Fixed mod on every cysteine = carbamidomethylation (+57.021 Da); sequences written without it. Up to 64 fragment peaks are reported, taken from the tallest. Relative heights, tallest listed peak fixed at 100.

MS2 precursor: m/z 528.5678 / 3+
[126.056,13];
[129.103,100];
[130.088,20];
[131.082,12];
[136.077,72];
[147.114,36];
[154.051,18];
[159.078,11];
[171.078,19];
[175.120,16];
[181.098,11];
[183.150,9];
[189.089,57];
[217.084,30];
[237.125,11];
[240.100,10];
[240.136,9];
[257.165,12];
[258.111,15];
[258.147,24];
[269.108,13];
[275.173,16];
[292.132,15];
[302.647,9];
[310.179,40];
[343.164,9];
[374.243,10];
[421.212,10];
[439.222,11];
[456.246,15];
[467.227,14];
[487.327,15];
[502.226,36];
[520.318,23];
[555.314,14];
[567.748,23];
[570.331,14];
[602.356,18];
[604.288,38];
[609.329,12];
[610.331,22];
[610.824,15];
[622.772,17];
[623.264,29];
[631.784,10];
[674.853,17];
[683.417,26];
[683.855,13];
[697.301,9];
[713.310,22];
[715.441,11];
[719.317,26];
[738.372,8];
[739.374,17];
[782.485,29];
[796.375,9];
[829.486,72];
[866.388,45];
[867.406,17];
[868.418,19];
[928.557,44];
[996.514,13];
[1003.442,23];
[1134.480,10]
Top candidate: GTYQMHFDHYER (prob. 99%)
Modified residues: none
Calculated mass: 1582.6623 Da
Share of listed intensity explained: 30%
Cleavages seen: 9 of 11
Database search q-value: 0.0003
Order taken from the database: G1-T2, Y10-E11
Fragment assignments:
136.077,immonium Y
866.388,y6+
604.288,y4+
502.226,y7++
623.264,y9-NH3++
719.317,y5+
1003.442,y7+
567.748,y8++
713.310,y10++
622.772,y9-H2O++
175.120,y1+
467.227,y3+
131.082,a2+
159.078,b2+
1134.480,y8+
631.784,y9++
302.647,y4++
Another precursor seems to contribute: KVNIDLVQK/2 at m/z 528.83, with y1+ 147.114, y2+ 275.173, y3+ 374.243, y4+ 487.327, b5+ 570.331, y5+ 602.356, b6+ 683.417, y6+ 715.441, b7+ 782.485, y7+ 829.486, y8+ 928.557

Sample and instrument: Digestion of the proteins employed trypsin. Setup: Orbitrap Fusion Lumos, HCD.